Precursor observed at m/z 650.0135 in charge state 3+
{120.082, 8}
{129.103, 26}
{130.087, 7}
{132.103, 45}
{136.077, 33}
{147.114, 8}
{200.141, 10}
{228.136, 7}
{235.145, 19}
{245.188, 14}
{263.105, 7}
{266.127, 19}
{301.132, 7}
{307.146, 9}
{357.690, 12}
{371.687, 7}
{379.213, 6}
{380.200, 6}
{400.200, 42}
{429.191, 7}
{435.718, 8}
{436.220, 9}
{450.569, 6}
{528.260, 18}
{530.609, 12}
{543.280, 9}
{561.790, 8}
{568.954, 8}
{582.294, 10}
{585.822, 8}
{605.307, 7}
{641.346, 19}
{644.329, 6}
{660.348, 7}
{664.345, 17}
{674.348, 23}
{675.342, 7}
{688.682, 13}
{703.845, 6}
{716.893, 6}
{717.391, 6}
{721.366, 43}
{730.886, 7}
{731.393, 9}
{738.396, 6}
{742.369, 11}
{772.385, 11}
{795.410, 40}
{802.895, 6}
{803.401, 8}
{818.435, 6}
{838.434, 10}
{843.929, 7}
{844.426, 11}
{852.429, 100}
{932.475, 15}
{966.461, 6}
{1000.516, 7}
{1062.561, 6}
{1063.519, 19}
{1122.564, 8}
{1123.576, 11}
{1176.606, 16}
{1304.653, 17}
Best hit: VYHQLMGHRPQLENLL
Certainty: secure
Next best: none found
Chemical formula: C87H138N26O23S
Calculated mass: 1947.0149 Da
Mass error: +1.9 ppm
Cleavages seen: 11 of 15
Termini: one end was not made by the enzyme
Order not shown by the fragments: V1-H3, G7-H8, P10-Q11
Matched peaks:
{120.082, 8} (?)
{129.103, 26} (?)
{130.087, 7} (?)
{132.103, 45} (y1)
{136.077, 33} (imm. Y)
{147.114, 8} (?)
{200.141, 10} (int. NL-28)
{228.136, 7} (int. NL)
{235.145, 19} (a2)
{245.188, 14} (y2)
{263.105, 7} (?)
{266.127, 19} (int. HQ)
{301.132, 7} (int. YH)
{307.146, 9} (?)
{357.690, 12} (?)
{371.687, 7} (?)
{379.213, 6} (int. HQL)
{380.200, 6} (?)
{400.200, 42} (b3)
{429.191, 7} (int. YHQ)
{435.718, 8} (?)
{436.220, 9} (?)
{450.569, 6} (?)
{528.260, 18} (b4)
{530.609, 12} (?)
{543.280, 9} (?)
{561.790, 8} (b9(2+))
{568.954, 8} (?)
{582.294, 10} (int. PQLEN)
{585.822, 8} (?)
{605.307, 7} (?)
{641.346, 19} (b5)
{644.329, 6} (?)
{660.348, 7} (?)
{664.345, 17} (?)
{674.348, 23} (b11(2+))
{675.342, 7} (?)
{688.682, 13} (?)
{703.845, 6} (?)
{716.893, 6} (?)
{717.391, 6} (?)
{721.366, 43} (?)
{730.886, 7} (b12(2+))
{731.393, 9} (b12(2+) M+1)
{738.396, 6} (?)
{742.369, 11} (?)
{772.385, 11} (b6)
{795.410, 40} (b13(2+))
{802.895, 6} (?)
{803.401, 8} (?)
{818.435, 6} (?)
{838.434, 10} (?)
{843.929, 7} (b14-17(2+))
{844.426, 11} (b14-17(2+) M+1)
{852.429, 100} (b14(2+))
{932.475, 15} (?)
{966.461, 6} (b8)
{1000.516, 7} (?)
{1062.561, 6} (?)
{1063.519, 19} (?)
{1122.564, 8} (b9)
{1123.576, 11} (b9 M+1)
{1176.606, 16} (?)
{1304.653, 17} (?)

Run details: Proteins were digested with trypsin. Precursors were fragmented using HCD; instrument: Orbitrap Exploris 480.